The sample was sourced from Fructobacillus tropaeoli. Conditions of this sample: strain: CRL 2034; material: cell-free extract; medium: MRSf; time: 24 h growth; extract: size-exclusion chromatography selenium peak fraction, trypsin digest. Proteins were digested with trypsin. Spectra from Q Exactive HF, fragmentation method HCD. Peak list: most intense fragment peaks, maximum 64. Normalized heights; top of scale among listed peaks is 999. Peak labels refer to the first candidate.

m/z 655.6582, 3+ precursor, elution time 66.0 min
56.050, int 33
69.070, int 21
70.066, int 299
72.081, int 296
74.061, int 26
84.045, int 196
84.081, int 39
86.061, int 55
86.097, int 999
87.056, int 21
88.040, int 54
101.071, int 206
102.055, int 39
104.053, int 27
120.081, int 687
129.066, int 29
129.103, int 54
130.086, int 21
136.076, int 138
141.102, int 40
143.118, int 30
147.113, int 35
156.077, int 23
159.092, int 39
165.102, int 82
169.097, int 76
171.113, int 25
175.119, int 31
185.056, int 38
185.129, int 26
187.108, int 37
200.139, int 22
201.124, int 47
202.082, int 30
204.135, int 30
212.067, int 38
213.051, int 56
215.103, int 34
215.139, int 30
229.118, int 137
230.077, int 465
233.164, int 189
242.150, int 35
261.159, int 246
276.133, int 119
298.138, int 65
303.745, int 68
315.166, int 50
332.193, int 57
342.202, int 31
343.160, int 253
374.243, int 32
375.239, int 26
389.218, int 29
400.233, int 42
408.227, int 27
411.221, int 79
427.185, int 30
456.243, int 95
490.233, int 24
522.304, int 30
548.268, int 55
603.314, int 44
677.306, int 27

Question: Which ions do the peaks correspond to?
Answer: 147.113 = y1, 74.061 = y1^2, 204.135 = y2, 261.159 = y3, 332.193 = y4, 548.268 = y6, 677.306 = y7, 230.077 = b2, 343.160 = b3, 456.243 = b4, 603.314 = b5, 129.103 = y1-18, 130.086 = y1-17, 187.108 = y2-17, 212.067 = b2-18, 213.051 = b2-17, 88.040 = a1, 202.082 = a2, 315.166 = a3, 129.066 = int(AG), 141.102 = int(PA-28), 169.097 = int(PA), 276.133 = int(FQ), 298.138 = int(PAE), 374.243 = int(LIF), 389.218 = int(IFQ), 408.227 = int(FIF), 427.185 = int(PAEE), 70.066 = imm(P), 84.045 = imm(E-18), 84.081 = imm(K-17), 86.097 = imm(L/I), 87.056 = imm(N), 101.071 = imm(Q), 102.055 = imm(E), 120.081 = imm(F)

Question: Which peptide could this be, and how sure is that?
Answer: DNLIFIFQPAEESEAGGK
Chance of being right: 0.99

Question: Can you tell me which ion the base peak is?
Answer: m/z 86.097 is imm(L/I): the immonium ion of leucine or isoleucine.